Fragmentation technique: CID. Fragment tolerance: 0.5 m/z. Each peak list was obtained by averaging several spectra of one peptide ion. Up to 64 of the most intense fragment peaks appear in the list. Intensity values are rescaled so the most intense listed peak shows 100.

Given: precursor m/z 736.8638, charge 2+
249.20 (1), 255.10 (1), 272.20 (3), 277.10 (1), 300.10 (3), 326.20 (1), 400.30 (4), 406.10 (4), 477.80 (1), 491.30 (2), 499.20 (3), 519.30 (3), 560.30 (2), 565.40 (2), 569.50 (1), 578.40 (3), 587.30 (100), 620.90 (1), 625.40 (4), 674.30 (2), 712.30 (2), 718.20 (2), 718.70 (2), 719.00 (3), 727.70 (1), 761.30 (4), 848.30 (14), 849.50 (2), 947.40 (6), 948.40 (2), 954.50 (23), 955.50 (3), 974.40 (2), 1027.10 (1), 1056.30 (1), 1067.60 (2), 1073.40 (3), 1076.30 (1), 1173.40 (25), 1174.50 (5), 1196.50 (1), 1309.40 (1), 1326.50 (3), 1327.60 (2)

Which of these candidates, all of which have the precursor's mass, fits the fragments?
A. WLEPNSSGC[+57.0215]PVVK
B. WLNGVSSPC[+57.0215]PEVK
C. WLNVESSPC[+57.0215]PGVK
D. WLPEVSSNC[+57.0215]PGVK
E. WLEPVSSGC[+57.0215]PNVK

Option D. b and y ions matched: 6 for A, 4 for B, 7 for C, 14 for D and 10 for E.

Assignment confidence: 0.99
Matched peaks: 400.30: y(4), 761.30: y(7), 848.30: y(8), 947.40: y(9), 1173.40: y(11), 587.30: y(11)++, 300.10: b(2), 625.40: b(5), 712.30: b(6), 1073.40: b(9), 1326.50: b(12), 578.40: y(11)-H2O++, 272.20: a(2), 948.40: y(9) 13C, 1174.50: y(11) 13C, 1327.60: b(12) 13C